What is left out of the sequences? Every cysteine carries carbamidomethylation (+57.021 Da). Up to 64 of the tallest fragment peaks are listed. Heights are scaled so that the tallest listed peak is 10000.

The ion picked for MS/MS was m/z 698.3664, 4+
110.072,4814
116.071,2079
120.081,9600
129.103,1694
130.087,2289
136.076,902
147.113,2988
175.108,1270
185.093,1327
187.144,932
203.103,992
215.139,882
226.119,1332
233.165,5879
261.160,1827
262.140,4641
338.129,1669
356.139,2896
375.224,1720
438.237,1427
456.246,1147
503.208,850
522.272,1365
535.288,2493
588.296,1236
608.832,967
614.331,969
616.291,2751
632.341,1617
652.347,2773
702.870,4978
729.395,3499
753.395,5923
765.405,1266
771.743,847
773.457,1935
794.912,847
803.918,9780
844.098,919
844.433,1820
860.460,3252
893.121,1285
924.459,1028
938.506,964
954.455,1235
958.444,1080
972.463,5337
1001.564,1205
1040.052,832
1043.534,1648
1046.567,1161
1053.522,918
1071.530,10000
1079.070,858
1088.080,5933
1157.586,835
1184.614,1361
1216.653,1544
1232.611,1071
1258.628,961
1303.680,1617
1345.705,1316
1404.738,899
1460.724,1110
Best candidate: LFSMHPTTGVITTTSSQLDRELIDK
Match confidence: near certain
Modified residues: none; Formula: C121H200N32O41S; Matched intensity: 81%; Bonds covered: 16 of 24; Source protein: Desmocollin-2 (DSC2, Q02487); Protein's organism: Homo sapiens; Neutral mass: 2789.436 Da; Residues whose order the peaks leave open: S3-H5, P6-T8, S16-Q17, L18-D19, R20-L22
Explained peaks:
mz,ion
110.072,immonium H
120.081,immonium F
129.103,y1-H2O+
130.087,y1-NH3+
147.113,y1+
175.108,int TT-CO
185.093,int TT-H2O
187.144,int IT-CO
203.103,int TT
215.139,int IT
233.165,a2+
261.160,b2+
262.140,y2+
338.129,int SMH-H2O
356.139,int SMH
375.224,y3+
456.246,int PTTGV
503.208,int FSMH
588.296,a5+
608.832,y10++
616.291,b5+
652.347,y11++
702.870,y12++
753.395,y13++
773.457,y6+
794.912,y14-H2O++
803.918,y14++
844.098,y23+++
844.433,y23+++ isotope
860.460,y15++
893.121,y24+++
938.506,y17++
954.455,b9-H2O+
972.463,b9+
1001.564,y8+
1043.534,a10+
1053.522,b10-H2O+
1071.530,b10+
1079.070,y20-H2O++
1088.080,y20++
1184.614,b11+
1216.653,y10+
1303.680,y11+
1404.738,y12+

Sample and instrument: The material is from Homo sapiens. Sample details: material: stimulated saliva; extract: LysC and trypsin digest; method: nano-LC C18 reversed phase, Q Exactive HF, top12 DDA HCD. Fragmentation mode: HCD.